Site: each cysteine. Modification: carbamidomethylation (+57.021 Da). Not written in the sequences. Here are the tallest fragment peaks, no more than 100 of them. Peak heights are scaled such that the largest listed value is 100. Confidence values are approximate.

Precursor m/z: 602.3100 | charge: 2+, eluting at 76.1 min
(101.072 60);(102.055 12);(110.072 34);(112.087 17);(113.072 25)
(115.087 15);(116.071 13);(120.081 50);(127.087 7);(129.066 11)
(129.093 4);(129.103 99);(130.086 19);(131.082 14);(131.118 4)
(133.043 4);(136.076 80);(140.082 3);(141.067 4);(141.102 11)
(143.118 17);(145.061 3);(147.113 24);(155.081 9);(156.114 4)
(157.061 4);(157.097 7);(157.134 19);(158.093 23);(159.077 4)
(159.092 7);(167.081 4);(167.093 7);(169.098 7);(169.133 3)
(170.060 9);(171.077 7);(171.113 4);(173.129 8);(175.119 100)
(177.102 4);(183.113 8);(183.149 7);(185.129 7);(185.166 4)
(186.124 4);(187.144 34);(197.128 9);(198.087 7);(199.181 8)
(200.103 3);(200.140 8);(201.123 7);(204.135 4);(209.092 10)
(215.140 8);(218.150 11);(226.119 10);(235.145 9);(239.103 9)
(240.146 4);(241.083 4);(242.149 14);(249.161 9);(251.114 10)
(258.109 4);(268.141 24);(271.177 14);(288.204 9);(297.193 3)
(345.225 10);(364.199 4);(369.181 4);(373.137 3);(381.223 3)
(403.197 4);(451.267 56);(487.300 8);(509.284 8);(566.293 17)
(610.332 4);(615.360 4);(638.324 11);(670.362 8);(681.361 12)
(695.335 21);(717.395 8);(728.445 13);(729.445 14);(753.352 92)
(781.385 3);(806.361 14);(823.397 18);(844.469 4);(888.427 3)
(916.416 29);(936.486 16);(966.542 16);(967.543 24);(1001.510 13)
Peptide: [Gln->pyro-Glu]-QRIQEDYLR
Reliability: near certain
Other candidates: none in contention
PTMs: cyclisation to pyroglutamate on the N-terminus; Formula: C52H82N16O17; Monoisotopic mass: 1202.6044 Da; Mass error: +0.9 ppm; Protein match: CCA tRNA nucleotidyltransferase 1, mitochondrial (TRNT1, Q96Q11); Location: 189-197; Species: Homo sapiens; Observed mass: 1202.605 Da
Peak annotations: y1 (175.12) | b6 (753.35) | immonium Y (136.08) | immonium Q (101.07) | y3 (451.27) | b7 (916.42) | b2 (268.14) | y1-NH3 (158.09) | y5 (695.34) | y6 (823.40) | immonium R-NH3 (112.09) | y4 (566.29) | y7 (936.49) | y2-NH3 (271.18) | y6-NH3 (806.36) | immonium E (102.06) | b5 (638.32) | b2-NH3 (251.11) | y2 (288.20) | b4 (509.28) | a5 (610.33) | b3-NH3 (364.20) | a2 (240.15) | y6-H2O++ (403.20) | a7 (888.43) | int QED (373.14) | b3 (381.22)

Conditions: The sample analysed here came from Homo sapiens. PBMCs cultured untreated; cytoplasmic protein fraction isolated, digested and analysed by LC-MS/MS on a Q Exactive high-resolution mass spectrometer. Sample details: material: peripheral blood mononuclear cells; treatment: untreated control; extract: cytoplasmic proteins; method: LC-MS/MS, Q Exactive. Digestion protease: trypsin. Method used for fragmentation: HCD.